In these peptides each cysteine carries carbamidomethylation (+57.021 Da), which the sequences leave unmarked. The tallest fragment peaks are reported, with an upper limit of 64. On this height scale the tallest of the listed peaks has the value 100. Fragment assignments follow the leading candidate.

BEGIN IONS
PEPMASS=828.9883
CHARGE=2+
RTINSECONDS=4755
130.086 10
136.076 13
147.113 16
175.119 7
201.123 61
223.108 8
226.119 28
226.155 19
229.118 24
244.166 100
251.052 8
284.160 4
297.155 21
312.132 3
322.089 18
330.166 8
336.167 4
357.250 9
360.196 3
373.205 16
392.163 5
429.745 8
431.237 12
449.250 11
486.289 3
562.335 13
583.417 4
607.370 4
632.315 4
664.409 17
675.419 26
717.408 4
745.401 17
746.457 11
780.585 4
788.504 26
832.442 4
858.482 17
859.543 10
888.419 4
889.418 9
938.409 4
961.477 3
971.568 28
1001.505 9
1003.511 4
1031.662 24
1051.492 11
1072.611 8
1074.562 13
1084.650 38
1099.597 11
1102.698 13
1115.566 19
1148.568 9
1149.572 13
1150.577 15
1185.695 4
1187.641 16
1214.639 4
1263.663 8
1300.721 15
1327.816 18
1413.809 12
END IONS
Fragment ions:
- 130.086: y1-NH3
- 147.113: y1
- 201.123: a2
- 226.119: internal-PQ
- 226.155: y2-H2O
- 229.118: b2
- 244.166: y2
- 297.155: internal-PQA
- 330.166: b3
- 336.167: internal-PTH
- 357.250: y3
- 449.250: internal-PTHI
- 562.335: internal-PTHIL
- 583.417: y5
- 607.370: y11-NH3^2+
- 632.315: internal-PQAPTH
- 664.409: y12^2+
- 675.419: internal-PTHILI
- 961.477: b9
- 1031.662: y9
- 1074.562: b10
- 1102.698: y10
- 1187.641: b11
- 1300.721: b12
- 1327.816: y12
- 1413.809: b13
Matches:
#1 DITPQAPTHILIIPK: 99%
Modified residues: none
Elemental formula: C77H129N19O21
Theoretical neutral mass: 1655.9610 Da
Backbone bonds with an ion: 10 of 14
Source protein: 14 kDa zinc-binding protein (KK1_040554, A0A151R6N3)
Position in protein: 46-60
Observed mass: 1655.962 Da

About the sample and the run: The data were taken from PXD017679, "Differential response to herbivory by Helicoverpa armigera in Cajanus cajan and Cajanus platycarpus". The specimen is from Cajanus cajan. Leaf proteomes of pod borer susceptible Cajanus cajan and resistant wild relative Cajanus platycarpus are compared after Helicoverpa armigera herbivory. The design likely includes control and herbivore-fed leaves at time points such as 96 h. Enzyme used for proteolysis: trypsin. Analysis was carried out on Q Exactive HF.